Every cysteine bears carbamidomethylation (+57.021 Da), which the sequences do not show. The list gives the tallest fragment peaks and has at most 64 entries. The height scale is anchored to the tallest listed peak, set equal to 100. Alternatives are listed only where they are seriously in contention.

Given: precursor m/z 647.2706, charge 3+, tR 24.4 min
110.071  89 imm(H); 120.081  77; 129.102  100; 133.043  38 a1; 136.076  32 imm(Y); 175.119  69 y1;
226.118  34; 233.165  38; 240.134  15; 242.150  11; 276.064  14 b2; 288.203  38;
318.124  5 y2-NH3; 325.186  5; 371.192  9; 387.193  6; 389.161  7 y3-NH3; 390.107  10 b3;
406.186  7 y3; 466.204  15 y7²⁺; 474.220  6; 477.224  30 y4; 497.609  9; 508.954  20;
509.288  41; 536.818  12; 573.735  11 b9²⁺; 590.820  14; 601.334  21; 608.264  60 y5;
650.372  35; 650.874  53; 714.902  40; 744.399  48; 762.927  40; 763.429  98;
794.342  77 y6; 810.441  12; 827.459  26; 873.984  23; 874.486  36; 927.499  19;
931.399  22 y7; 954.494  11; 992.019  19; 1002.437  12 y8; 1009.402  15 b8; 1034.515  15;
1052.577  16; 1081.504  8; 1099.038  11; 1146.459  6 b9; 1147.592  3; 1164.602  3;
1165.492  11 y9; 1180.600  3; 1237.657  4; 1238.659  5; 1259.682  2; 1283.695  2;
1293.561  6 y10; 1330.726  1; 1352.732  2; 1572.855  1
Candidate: CDNEKQYAHWMAACR, probability 99%
Monoisotopic mass: 1938.7924 Da
Precursor error: -1.2 ppm
Backbone bonds with an ion: 11 of 14
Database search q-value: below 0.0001
Protein's organism: Homo sapiens
Observed mass: 1938.790 Da
Residues the ladder does not order: C1-D2, E4-K5, A13-C14

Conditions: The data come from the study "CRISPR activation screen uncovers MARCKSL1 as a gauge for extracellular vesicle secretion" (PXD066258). Organism(s): Homo sapiens. The sample was digested using trypsin. These are HCD spectra.